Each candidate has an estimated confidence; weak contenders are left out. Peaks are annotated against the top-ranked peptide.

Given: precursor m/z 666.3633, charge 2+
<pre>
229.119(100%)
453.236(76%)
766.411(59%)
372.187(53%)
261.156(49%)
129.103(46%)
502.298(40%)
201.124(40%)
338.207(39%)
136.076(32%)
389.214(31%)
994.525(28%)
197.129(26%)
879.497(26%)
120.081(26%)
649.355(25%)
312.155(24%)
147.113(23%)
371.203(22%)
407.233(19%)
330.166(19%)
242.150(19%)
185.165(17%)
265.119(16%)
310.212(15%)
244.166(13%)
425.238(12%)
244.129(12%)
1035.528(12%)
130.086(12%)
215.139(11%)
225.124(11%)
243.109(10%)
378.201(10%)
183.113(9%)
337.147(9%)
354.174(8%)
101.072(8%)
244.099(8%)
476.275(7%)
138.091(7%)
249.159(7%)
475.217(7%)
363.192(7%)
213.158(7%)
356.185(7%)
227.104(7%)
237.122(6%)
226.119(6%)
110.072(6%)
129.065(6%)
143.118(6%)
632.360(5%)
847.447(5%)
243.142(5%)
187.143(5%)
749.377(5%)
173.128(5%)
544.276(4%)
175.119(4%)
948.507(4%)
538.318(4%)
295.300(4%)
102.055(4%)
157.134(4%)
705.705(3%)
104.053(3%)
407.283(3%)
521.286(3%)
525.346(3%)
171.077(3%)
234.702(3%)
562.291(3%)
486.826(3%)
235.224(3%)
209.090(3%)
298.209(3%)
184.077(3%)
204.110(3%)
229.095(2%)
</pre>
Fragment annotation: 101.072 [immonium Q]; 129.103 [y1-H2O]; 130.086 [y1-NH3]; 136.076 [immonium Y]; 147.113 [y1]; 187.143 [int LT-CO]; 197.129 [a2]; 201.124 [int ID-CO]; 215.139 [int LT]; 225.124 [b2]; 229.119 [int ID]; 237.122 [int TY-CO]; 242.150 [int IQ]; 243.109 [int QN]; 244.129 [y2-NH3]; 261.156 [y2]; 265.119 [int TY]; 310.212 [a3]; 312.155 [int DLT-H2O]; 330.166 [int DLT]; 338.207 [b3]; 371.203 [y3-H2O]; 372.187 [y3-NH3]; 378.201 [int LTY]; 389.214 [y3]; 425.238 [a4]; 453.236 [b4]; 502.298 [y4]; 649.355 [b6-H2O]; 749.377 [y6-NH3]; 766.411 [y6]; 879.497 [y7]; 994.525 [y8]
Assignment: (-17.03)-QIIDLTYIQNK
Conf.: 99%
Modifications: cyclisation to pyroglutamate on the N-terminus; Molecular formula: C61H98N14O19; Share of listed intensity explained: 76%; Bonds covered: 8 of 10; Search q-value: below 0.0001; Taxon: Bacillus subtilis; Order taken from the database: Q1-I2, T6-Y7

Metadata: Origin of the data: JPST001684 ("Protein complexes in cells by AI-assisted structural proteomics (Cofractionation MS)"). The sample is from Bacillus subtilis subsp. subtilis str. 168. Sample details: strain: 168. The proteins underwent trypsin digestion. Data were collected on Q Exactive.